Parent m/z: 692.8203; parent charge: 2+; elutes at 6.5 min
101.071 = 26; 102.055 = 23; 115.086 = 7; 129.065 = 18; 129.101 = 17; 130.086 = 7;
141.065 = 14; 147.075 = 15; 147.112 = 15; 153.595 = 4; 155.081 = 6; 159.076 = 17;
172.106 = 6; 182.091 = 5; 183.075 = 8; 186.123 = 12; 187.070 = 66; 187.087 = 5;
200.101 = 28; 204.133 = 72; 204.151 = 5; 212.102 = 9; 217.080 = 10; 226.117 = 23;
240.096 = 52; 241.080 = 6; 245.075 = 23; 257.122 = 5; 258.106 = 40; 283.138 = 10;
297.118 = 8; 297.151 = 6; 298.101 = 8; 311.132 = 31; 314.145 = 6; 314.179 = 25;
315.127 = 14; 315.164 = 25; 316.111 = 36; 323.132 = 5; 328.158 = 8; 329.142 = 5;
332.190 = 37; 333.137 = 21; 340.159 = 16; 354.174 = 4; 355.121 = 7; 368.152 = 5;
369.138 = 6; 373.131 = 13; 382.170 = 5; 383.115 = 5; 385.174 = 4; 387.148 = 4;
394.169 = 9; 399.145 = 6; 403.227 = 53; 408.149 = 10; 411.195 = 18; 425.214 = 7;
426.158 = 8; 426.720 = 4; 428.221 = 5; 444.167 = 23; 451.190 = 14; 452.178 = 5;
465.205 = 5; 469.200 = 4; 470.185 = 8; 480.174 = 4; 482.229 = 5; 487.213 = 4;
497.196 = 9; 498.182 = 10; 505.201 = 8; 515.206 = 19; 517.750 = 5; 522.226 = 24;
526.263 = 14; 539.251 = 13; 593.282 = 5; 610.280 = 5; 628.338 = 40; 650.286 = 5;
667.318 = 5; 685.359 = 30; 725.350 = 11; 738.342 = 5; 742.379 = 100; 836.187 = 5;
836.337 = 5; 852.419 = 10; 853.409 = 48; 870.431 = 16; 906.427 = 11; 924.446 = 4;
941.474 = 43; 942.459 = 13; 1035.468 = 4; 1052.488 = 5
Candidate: ADEQAQGGPQAQGK
Match probability: 99%
Next best: none in contention
Mods: none | Error: -8.5 ppm | Explained intensity: 73% | Taxon: Nitrospira moscoviensis | Stretches of unproven order: A1-D2, P9-Q10
Annotated peaks:
147.112 y1
204.133 y2
332.190 y3
403.227 y4
628.338 y6
685.359 y7
742.379 y8
870.431 y9
941.474 y10
187.070 b2
316.111 b3
444.167 b4
515.206 b5
129.101 y1-18
130.086 y1-17
186.123 y2-18
314.179 y3-18
315.164 y3-17
725.350 y8-17
853.409 y9-17
924.446 y10-17
298.101 b3-18
426.158 b4-18
497.196 b5-18
498.182 b5-17
159.076 a2
487.213 a5
155.081 internal GP
172.106 internal QA-28
200.101 internal QA
212.102 internal GGP
217.080 internal DE-28
226.117 internal PQ
240.096 internal EQ-18
245.075 internal DE
257.122 internal AQG
258.106 internal EQ
283.138 internal GPQ
311.132 internal EQA-18
314.145 internal AQGG
328.158 internal QAQ
329.142 internal EQA
340.159 internal QGGP
354.174 internal GPQA
355.121 internal DEQ-18
373.131 internal DEQ
425.214 internal PQAQ
482.229 internal PQAQG
101.071 Imm-Q
102.055 Imm-E

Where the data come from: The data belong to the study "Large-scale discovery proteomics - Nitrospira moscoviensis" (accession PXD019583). In terms of species, the sample is from Nitrospira moscoviensis. The sample: run type: fraction series; strain: M-1; genome: NZ_CP011801.1; material: cells; medium: NOB mineral salts medium with nitrite; setting: membrane bioreactor, steady state; extract: soluble protein fraction, high pH reversed-phase fractionated; fraction: high pH fraction 1. The proteins had been digested by trypsin. The instrument used was Q Exactive.